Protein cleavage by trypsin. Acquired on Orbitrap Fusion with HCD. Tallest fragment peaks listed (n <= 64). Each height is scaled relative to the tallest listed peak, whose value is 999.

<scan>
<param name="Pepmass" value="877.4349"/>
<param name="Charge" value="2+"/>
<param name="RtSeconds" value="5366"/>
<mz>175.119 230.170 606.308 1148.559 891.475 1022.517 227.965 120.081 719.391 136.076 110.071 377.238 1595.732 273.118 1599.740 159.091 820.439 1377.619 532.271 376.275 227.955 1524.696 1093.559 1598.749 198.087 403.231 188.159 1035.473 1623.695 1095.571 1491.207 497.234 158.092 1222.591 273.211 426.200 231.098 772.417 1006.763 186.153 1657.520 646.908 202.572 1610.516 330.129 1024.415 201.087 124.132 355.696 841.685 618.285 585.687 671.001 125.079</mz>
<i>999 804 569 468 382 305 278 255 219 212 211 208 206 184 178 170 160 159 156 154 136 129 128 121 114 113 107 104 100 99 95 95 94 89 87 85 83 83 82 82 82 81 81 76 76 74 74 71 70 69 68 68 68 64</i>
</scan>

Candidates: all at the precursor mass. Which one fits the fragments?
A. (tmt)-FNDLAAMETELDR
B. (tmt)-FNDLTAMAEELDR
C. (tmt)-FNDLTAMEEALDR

(tmt)-FNDLTAMAEELDR (B). b and y ions matched in the spectrum: 10 for A, 14 for B and 11 for C.

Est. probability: 0.99
Explained peaks:
175.119,y1
403.231,y3
532.271,y4
1035.473,y9
1148.559,y10
1377.619,y12
377.238,b1
606.308,b3
719.391,b4
820.439,b5
891.475,b6
1022.517,b7
1093.559,b8
1222.591,b9
158.092,y1-17
273.118,y2-17
201.087,internal AE
330.129,internal AEE
120.081,imm(F)
230.170,intact tag